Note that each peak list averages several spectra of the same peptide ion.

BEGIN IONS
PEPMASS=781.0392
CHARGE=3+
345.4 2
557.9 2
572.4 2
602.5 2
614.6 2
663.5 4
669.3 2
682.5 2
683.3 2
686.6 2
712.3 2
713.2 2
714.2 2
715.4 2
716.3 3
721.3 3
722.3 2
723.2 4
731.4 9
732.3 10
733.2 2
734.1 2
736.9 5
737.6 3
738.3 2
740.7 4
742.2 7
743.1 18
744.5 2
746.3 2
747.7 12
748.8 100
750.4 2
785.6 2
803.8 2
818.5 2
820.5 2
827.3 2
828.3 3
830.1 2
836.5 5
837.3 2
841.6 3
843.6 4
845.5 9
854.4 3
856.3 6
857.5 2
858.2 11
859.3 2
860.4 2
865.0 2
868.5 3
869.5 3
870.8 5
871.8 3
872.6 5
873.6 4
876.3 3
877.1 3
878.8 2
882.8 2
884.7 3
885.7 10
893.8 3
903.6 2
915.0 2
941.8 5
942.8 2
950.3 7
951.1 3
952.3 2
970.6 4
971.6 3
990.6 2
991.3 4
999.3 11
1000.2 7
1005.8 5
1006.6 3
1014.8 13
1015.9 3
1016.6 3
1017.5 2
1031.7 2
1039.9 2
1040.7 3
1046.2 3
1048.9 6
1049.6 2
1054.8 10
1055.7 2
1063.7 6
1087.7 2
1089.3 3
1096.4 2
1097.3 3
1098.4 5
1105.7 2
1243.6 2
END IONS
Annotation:
602.5  y5
1016.6  b9
872.6  y8-H3PO4
1014.8  y18-H3PO4^2
885.7  y15^2 or b16-H3PO4^2
1054.8  y18-H2O^2 or y18-NH3^2
748.8  prec-H3PO4^3
1017.5  b9 iso1
Proposed peptides: {"SKENINNTDINKSNS(ph)QEVVK": 0.60, "SKENINNTDINKS(ph)NSQEVVK": 0.40}

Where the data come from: The sample comes from Plasmodium falciparum. Fragmentation: CID. Fragment masses are of low resolution, good to about 0.5 m/z.